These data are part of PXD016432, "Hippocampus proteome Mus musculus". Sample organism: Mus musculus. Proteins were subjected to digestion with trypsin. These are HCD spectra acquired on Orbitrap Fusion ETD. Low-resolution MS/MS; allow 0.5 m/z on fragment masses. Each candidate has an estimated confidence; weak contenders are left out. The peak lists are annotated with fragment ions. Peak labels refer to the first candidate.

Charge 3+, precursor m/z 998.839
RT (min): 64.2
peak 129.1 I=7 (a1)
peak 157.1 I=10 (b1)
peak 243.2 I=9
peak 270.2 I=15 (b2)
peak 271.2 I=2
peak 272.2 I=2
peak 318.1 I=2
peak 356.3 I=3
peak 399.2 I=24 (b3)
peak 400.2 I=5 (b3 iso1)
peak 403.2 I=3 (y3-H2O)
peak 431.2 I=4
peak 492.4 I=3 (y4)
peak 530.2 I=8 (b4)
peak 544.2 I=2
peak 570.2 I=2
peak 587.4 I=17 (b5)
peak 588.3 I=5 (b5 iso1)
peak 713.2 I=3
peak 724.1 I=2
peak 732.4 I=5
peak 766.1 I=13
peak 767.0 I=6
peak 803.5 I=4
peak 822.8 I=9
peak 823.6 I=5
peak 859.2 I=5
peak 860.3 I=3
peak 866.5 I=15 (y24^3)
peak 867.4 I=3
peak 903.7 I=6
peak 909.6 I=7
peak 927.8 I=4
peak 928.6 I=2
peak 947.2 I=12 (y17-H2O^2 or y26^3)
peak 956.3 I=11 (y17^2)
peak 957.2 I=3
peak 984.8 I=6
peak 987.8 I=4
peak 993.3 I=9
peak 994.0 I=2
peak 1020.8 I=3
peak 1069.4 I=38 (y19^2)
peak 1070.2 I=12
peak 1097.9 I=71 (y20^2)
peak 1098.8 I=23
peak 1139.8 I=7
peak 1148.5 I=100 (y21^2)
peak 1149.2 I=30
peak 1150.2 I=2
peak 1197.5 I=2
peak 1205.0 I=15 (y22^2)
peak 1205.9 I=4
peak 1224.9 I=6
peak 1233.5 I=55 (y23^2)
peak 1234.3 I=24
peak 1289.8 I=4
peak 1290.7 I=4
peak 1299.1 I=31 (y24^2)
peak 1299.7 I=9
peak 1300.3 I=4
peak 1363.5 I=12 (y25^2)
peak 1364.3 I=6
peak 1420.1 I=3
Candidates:
  [Carbamyl]-ILEMGITGPEGHALSRPEELEAEAVFR 85%
PTMs: carbamylation on the N-terminus; Molecular formula: C130H208N36O43S; Theoretical neutral mass: 2993.4917 Da; Explained intensity: 62%; Protein match: Dihydropyrimidinase-related protein 1 (Crmp1, P97427); Protein's organism: Mus musculus; Neutral mass: 2993.495 Da; Order taken from the database: P9-E10, G11-E23, A24-R27